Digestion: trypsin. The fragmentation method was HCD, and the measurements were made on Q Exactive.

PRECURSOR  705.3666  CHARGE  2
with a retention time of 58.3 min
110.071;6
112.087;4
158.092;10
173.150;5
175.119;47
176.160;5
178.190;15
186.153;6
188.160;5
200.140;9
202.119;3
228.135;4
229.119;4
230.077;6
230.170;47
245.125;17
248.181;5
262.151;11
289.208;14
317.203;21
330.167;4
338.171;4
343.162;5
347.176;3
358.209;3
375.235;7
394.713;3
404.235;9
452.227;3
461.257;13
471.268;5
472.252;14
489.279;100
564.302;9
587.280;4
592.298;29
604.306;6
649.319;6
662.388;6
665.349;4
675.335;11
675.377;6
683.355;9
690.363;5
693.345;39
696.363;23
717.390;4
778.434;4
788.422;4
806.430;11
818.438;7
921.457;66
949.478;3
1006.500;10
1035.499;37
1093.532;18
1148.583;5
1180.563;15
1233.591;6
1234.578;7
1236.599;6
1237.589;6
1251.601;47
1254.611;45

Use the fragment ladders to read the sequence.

The precursor at m/z 705.3666 with charge 2+ has a neutral mass of 1408.719 Da.

Beginning at water plus a proton (19.018), read the y ions from the C-terminus:
y1 175.119: +156.101 = R
y2 262.151: +87.032 = S
y3 375.235: +113.084 = L/I
y4 489.279: +114.044 = N
y5 604.306: +115.027 = D
y6 717.390: +113.084 = L/I
y7 818.438: +101.048 = T
y8 949.478: +131.040 = M
y9 1006.500: +57.022 = G
y10 1093.532: +87.032 = S
The last y ion falls 316.19 short of MH+, which corresponds to S with the terminal +229.16

b ladder from the N-terminus, baseline proton = 1.007:
b1 317.203: +316.196 = S with the terminal +229.16
b2 404.235: +87.032 = S
b3 461.257: +57.022 = G
b4 592.298: +131.041 = M
b5 693.345: +101.047 = T
b6 806.430: +113.085 = L/I
b7 921.457: +115.027 = D
b8 1035.499: +114.042 = N
b9 1148.583: +113.084 = L/I
Last b ion to MH+ minus water: 243.13 = possibly R + S

[TMT6plex]-SSGMTLDNISR, calculated mass 1408.718 Da, is the peptide that was matched. Note that the steps do not separate L from I.

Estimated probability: 99%
Interpreted peaks:
175.119	y1
262.151	y2
375.235	y3
489.279	y4
604.306	y5
717.390	y6
818.438	y7
949.478	y8
1006.500	y9
1093.532	y10
317.203	b1
404.235	b2
461.257	b3
592.298	b4
693.345	b5
806.430	b6
921.457	b7
1035.499	b8
1148.583	b9
158.092	y1-17
245.125	y2-17
358.209	y3-17
471.268	y4-18
472.252	y4-17
587.280	y5-17
675.335	b5-18
788.422	b6-18
289.208	a1
564.302	a4
665.349	a5
778.434	a6
696.363	precursor-18(2+)
200.140	internal NI-28
228.135	internal NI
229.119	internal LD
230.077	internal DN
330.167	internal TLD
343.162	internal LDN
112.087	imm. R-17
230.170	whole tag